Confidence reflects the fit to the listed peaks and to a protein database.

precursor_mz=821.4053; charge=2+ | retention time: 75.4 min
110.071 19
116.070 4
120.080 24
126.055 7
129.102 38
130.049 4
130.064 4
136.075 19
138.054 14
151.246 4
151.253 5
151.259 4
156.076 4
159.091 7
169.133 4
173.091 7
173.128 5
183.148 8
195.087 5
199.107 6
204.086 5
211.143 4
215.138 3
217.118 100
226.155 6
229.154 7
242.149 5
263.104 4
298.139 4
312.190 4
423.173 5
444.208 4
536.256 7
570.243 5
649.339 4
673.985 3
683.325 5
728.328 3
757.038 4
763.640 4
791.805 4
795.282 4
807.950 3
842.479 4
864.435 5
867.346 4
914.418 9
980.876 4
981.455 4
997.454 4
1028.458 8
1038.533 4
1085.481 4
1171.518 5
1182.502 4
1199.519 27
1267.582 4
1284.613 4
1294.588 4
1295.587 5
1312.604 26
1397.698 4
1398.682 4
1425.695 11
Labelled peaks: 217.12: y2 +PT; 444.21: b4; 914.42: b7 +WFH; 1028.46: b8 +N; 1085.48: b9 +G; 1199.52: b10 +N; 1312.60: b11 +L; 1425.70: b12 +I; 199.11: y2-18; 312.19: y3-18; 298.14: b3-18; 1182.50: b10-17; 1294.59: b11-18; 1295.59: b11-17; 1171.52: a10; 1284.61: a11; 1397.70: a12; 183.15: internal IP-28; 211.14: internal IP; 242.15: internal IQ; 423.17: internal HNGN; 110.07: Imm-H; 120.08: Imm-F; 159.09: Imm-W
Call: DSIQWFHNGNLIPT (0.99)
Mods: none | Molecular formula: C75H108N20O22 | Calculated mass: 1640.7947 Da | Bonds covered: 7 of 13 | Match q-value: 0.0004 | Precursor neutral mass: 1640.796 Da

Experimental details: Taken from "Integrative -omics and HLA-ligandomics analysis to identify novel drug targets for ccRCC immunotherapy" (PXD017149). The sample was sourced from Homo sapiens. Recorded for this sample: material: tumor tissue; clinical group: clear cell renal cell carcinoma; extract: HLA class II peptides (Tü39 and L243 immunoprecipitation). Enzyme: none (no digestion step). The mass spectrometer used was LTQ Orbitrap, with HCD as the fragmentation method.